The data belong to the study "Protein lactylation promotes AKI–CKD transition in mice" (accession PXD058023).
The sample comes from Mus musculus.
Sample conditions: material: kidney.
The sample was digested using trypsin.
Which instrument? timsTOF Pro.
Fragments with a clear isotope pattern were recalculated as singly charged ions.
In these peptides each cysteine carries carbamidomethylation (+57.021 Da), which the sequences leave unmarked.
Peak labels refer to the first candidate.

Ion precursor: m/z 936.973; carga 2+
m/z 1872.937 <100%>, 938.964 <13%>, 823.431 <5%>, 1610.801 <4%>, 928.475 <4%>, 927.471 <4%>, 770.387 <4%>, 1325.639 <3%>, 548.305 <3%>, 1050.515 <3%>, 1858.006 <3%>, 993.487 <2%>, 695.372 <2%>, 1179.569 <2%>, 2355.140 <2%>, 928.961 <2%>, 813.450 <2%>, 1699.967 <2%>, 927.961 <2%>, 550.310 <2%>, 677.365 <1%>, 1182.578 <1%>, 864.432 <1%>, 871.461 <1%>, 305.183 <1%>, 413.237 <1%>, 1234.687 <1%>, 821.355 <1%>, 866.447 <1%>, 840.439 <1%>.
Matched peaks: {"305.183": "y3", "993.487": "y9", "1050.515": "y10", "1325.639": "y12", "770.387": "y13 2+", "1610.801": "y14", "548.305": "b4", "695.372": "b5", "823.431": "b6", "677.365": "b5-H2O", "927.961": "precursor-H2O 2+", "1872.937": "precursor"}
Likeliest peptide: YVAK(+86.04)FQGEDTVMIASK
How sure: 90%
Modified residues: hydroxyisobutyrylation on K4
Formula: C84H133N19O27S
Bonds covered: 7 of 15
Protein match: Kinesin-1 heavy chain (Kif5b, Q61768)
Position in protein: 29-44